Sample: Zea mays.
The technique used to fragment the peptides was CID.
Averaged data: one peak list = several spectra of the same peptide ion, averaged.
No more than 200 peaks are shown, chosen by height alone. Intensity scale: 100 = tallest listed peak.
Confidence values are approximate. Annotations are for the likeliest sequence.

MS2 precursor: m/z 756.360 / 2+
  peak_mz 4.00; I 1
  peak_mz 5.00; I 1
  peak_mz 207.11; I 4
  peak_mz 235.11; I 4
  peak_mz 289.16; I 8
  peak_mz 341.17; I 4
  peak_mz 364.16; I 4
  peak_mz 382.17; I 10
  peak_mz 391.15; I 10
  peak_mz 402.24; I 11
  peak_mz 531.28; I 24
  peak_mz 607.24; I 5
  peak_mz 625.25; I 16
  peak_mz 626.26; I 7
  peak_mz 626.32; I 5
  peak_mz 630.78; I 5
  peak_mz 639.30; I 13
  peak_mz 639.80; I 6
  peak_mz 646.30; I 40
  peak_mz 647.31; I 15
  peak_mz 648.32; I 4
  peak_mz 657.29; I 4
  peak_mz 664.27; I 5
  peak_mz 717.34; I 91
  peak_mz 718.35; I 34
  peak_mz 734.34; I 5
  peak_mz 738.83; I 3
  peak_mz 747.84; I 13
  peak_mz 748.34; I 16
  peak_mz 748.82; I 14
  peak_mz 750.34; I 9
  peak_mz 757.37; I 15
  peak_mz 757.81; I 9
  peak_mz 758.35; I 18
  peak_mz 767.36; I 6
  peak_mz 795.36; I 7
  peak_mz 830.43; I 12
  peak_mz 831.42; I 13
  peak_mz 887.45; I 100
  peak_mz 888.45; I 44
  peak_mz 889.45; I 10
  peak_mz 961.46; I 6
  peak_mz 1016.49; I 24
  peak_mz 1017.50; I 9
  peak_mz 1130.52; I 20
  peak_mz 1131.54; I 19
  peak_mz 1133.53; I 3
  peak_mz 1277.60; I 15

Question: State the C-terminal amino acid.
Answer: R (arginine).

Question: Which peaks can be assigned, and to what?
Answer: 289.16 is y_2; 402.24 is y_3; 531.28 is y_4; 646.30 is y_5; 717.34 is y_6; 830.43 is y_7; 887.45 is y_8; 1016.49 is y_9; 1130.52 is y_10; 1277.60 is y_11; 639.30 is y_11++; 235.11 is b_2; 382.17 is b_3; 625.25 is b_5; 795.36 is b_7; 630.78 is y_11-NH3++; 364.16 is b_3-H2O; 607.24 is b_5-H2O; 664.27 is b_6-H2O; 207.11 is a_2; 767.36 is a_7; 747.84 is precursor-NH3++; 391.15 is internal FNE; 626.26 is b_5 isotope; 639.80 is y_11++ isotope; 647.31 is y_5 isotope; 648.32 is y_5 2nd isotope; 718.35 is y_6 isotope; 748.34 is precursor-NH3++ isotope; 831.42 is y_7 isotope; 888.45 is y_8 isotope; 889.45 is y_8 2nd isotope; 1017.50 is y_9 isotope; 1131.54 is y_10 isotope

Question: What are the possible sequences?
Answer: SFFNEGLADELNR
Confidence: secure

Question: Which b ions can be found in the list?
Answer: b2, b3, b5 and b7.